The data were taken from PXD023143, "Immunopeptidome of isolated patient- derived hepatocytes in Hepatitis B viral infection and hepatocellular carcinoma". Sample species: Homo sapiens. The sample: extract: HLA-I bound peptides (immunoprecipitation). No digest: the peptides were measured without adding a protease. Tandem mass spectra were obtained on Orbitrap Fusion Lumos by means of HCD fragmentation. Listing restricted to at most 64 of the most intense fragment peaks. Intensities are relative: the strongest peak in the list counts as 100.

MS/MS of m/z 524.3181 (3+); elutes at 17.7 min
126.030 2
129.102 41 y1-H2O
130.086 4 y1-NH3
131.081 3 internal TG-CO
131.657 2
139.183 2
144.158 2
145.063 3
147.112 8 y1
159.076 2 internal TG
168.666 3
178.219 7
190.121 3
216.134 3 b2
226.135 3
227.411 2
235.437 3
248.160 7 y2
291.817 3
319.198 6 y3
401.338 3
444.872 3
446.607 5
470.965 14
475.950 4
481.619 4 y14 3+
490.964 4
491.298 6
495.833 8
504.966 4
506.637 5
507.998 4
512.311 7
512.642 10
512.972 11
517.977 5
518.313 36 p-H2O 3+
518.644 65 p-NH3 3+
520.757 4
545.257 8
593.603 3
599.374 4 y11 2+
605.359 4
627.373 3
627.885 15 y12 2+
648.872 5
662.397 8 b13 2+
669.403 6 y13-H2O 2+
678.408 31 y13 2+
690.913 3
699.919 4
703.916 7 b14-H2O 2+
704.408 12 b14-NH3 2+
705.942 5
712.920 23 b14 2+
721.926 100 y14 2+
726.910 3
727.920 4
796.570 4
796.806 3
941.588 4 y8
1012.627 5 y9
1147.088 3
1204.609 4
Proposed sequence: KSTGGKAPRKQLATK
Reliability: very strong, 99%
Modifications: none
Calculated monoisotopic mass: 1569.9315 Da
Precursor error: +0.6 ppm
Bond coverage: 9 of 14
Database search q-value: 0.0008